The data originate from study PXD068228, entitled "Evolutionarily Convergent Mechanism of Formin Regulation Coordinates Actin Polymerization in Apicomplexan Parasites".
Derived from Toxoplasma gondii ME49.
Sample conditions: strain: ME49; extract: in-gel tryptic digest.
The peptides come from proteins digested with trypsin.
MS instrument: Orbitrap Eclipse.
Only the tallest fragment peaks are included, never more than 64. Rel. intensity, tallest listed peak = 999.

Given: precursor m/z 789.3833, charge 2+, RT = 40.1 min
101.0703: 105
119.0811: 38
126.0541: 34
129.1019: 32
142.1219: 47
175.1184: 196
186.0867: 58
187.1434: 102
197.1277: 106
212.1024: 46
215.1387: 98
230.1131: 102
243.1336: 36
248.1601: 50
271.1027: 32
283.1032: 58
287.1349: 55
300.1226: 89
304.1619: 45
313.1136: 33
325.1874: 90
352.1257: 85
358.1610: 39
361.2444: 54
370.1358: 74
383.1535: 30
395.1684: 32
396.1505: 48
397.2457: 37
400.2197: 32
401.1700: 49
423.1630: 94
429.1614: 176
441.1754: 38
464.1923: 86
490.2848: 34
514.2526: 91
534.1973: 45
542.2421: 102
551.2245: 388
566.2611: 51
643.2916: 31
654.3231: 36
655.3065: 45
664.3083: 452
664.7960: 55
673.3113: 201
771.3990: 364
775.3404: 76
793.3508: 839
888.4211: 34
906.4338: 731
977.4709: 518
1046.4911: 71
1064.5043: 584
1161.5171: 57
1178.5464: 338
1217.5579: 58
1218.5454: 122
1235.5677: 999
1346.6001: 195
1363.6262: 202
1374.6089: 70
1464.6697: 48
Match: LTQGNSAIELSC[Carbamidomethyl]ER - 99%
Formula: C63H108N20O25S
Theoretical neutral mass: 1576.7515 Da
Share of listed intensity explained: 79%
Cleavages seen: 13 of 13
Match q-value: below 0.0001
Species: Toxoplasma gondii
Precursor neutral mass: 1576.752 Da
Residues the ladder does not order: none
Peak labels:
175.1184  y_1
304.1619  y_2
464.1923  y_3
551.2245  y_4
664.3083  y_5
793.3508  y_6
906.4338  y_7
977.4709  y_8
1064.5043  y_9
1178.5464  y_10
1235.5677  y_11
1363.6262  y_12
1464.6697  y_13
215.1387  b_2
400.2197  b_4
287.1349  y_2-NH3
534.1973  y_4-NH3
775.3404  y_6-H2O
888.4211  y_7-H2O
1046.4911  y_9-H2O
1161.5171  y_10-NH3
1217.5579  y_11-H2O
1218.5454  y_11-NH3
1346.6001  y_12-NH3
673.3113  y_12-H2O(2+)
197.1277  b_2-H2O
325.1874  b_3-H2O
654.3231  b_7-H2O
655.3065  b_7-NH3
187.1434  a_2
186.0867  internal-QG
212.1024  internal-TQ-H2O
230.1131  internal-TQ
243.1336  internal-IE
101.0703  Q immonium